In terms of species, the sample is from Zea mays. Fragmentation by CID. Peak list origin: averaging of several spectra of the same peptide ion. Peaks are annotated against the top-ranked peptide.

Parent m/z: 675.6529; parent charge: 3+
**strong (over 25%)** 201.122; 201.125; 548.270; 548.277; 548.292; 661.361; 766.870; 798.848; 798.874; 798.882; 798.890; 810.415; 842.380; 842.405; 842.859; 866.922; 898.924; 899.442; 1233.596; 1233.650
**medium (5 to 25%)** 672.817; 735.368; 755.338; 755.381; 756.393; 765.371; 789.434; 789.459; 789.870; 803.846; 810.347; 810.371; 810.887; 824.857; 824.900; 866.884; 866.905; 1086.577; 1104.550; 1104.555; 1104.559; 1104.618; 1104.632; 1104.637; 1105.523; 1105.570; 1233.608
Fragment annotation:
548.277  y6
661.361  y7 +L
789.459  y8 +K
1104.559  y11 +EAD
1233.608  y12 +E
755.338  y14^2 +M[+15.9949]E
798.874  y15^2 +S
842.380  y16^2 +S
898.924  y17^2 +L
1086.577  y11-H2O
672.817  y13-H2O^2
766.870  y15-CH4SO^2
789.870  y15-H2O^2
810.371  y16-CH4SO^2
866.922  y17-CH4SO^2
201.125  a2
Match: EVLSSM[+15.9949]EEEADKLSGSAAR
Est. probability: 0.99
Other contenders: none close
Calculated mass: 2023.9368 Da
Intensity explained: 37%